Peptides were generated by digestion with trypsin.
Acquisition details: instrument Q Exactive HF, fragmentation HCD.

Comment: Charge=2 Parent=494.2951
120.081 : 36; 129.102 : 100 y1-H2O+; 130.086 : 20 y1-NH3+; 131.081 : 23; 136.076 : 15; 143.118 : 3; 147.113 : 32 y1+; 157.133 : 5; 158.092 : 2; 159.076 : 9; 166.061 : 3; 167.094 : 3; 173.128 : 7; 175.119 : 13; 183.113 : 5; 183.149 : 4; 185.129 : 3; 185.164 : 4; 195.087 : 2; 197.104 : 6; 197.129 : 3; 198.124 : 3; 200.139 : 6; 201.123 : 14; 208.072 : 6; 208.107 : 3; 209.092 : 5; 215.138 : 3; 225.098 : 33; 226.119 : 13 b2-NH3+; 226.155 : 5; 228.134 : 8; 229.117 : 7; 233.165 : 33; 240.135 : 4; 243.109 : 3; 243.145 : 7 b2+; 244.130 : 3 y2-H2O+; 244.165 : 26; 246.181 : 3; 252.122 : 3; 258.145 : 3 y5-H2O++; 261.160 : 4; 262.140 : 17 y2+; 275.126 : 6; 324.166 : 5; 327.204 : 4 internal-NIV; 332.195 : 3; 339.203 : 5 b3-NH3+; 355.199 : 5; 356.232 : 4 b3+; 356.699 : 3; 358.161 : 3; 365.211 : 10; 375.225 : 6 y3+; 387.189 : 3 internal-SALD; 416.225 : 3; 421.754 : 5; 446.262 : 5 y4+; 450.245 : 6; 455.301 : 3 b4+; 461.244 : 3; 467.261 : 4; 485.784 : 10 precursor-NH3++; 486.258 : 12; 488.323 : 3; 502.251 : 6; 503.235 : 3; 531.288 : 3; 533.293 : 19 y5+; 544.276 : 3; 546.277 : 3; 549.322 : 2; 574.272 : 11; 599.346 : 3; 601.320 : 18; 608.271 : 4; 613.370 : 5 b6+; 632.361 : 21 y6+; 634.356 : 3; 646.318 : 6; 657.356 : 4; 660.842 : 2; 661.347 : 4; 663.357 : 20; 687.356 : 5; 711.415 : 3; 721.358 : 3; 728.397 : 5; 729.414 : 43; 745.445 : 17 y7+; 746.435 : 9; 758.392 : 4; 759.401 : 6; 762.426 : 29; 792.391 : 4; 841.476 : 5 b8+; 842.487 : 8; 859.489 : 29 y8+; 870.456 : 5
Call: KNIVSALDK (99%)
Modified residues: none; Monoisotopic mass: 986.5760 Da; Error: -0.4 ppm; Backbone bonds with an ion: 8 of 8; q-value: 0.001; Neutral mass: 986.576 Da; Order not shown by the fragments: none